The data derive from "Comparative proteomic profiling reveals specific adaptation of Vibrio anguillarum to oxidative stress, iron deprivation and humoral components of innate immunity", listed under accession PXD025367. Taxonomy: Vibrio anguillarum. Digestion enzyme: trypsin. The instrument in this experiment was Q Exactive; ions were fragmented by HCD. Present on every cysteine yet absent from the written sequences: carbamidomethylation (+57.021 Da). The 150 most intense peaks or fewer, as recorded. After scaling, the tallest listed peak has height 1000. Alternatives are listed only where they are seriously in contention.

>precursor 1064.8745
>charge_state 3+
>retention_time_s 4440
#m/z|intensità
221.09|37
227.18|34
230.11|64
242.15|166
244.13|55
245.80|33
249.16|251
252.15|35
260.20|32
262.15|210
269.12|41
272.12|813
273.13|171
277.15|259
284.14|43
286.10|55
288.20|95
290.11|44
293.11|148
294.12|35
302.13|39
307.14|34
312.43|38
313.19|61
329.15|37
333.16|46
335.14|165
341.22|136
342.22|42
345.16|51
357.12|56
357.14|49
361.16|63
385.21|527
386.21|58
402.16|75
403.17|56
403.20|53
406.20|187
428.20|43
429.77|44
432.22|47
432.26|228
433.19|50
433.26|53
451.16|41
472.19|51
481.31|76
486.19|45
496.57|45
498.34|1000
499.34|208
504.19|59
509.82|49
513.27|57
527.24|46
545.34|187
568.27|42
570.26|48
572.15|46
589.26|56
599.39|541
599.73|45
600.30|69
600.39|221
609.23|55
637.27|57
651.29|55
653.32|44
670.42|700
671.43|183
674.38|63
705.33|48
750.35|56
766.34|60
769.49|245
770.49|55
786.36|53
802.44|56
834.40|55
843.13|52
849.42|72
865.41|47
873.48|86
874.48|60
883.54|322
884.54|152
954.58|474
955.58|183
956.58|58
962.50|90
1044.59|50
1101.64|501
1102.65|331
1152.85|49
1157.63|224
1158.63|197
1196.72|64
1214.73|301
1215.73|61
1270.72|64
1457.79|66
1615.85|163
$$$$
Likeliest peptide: LYEM[Oxidation]NVVISDTAEYGNYLFANVATPLLR, probability 90%
Modifications: oxidation on M4
Theoretical neutral mass: 3191.5849 Da
Cleavages seen: 13 of 27
From protein: Ketol-acid reductoisomerase (NADP(+)) (ilvC, A0ABR9Z3U1)
Observed mass: 3191.602 Da
Order not fixed by the main ion series: L1-Y2, M4-V6, I8-Y17, P25-L26, L27-R28
Annotated peaks: y4 = 498.34, y6 = 670.42, y5 = 599.39, y10 = 1101.64, y9 = 954.58, y10 13C = 1102.65, y8 = 883.54, y11 = 1214.73, b2 = 277.15, a2 = 249.16, y7 = 769.49, y5 13C = 600.39, y4 13C = 499.34, b3 = 406.20, y6 13C = 671.43, y9 13C = 955.58, internal-YGN = 335.14, y8 13C = 884.54, internal-YE = 293.11, y2 = 288.20, y4-NH3 = 481.31, y11-H2O = 1196.72, internal-M[Oxidation]NV = 361.16, y11 13C = 1215.73, internal-NVV = 313.19, b6 = 766.34, y9 13C2 = 956.58, internal-FANV = 432.22, b7 = 865.41, internal-FAN = 333.16, internal-TAE = 302.13, internal-YG = 221.09, internal-YE 13C = 294.12, internal-LL = 227.18